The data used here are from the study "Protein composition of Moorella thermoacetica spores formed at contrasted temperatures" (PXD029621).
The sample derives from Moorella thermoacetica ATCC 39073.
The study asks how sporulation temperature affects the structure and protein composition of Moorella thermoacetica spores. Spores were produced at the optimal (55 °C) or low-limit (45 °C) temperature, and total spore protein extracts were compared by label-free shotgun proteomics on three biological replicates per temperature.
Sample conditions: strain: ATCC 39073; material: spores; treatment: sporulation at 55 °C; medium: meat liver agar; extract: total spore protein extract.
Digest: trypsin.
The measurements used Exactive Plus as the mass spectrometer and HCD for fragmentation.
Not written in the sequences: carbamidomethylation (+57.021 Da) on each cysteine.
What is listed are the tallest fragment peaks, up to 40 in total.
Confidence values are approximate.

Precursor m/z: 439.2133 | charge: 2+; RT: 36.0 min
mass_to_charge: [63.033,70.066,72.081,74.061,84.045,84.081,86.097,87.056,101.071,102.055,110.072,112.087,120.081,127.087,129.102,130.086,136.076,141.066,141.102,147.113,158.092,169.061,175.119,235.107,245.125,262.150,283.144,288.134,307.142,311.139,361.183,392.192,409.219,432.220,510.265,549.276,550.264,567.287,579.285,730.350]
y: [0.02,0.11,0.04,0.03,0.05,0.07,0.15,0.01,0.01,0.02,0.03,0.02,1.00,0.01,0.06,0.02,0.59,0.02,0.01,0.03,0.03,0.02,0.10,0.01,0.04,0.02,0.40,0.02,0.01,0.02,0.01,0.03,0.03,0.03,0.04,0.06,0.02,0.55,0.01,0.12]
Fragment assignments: y1 175.12, y2 262.15, y3 409.22, y4 510.27, y5 567.29, y6 730.35, b2 311.14, y1-17 158.09, y2-17 245.13, y3-17 392.19, y5-18 549.28, y5-17 550.26, a2 283.14, int(FS) 235.11, imm(T) 74.06, imm(R-17) 112.09, imm(F) 120.08, imm(Y) 136.08
Peptide: FYGTFSR, probability 0.99
Modified residues: none; Elemental formula: C42H56N10O11; Error: -1.1 ppm; Intensity explained: 80%; Bonds covered: 6 of 6; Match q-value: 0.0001; Precursor neutral mass: 876.412 Da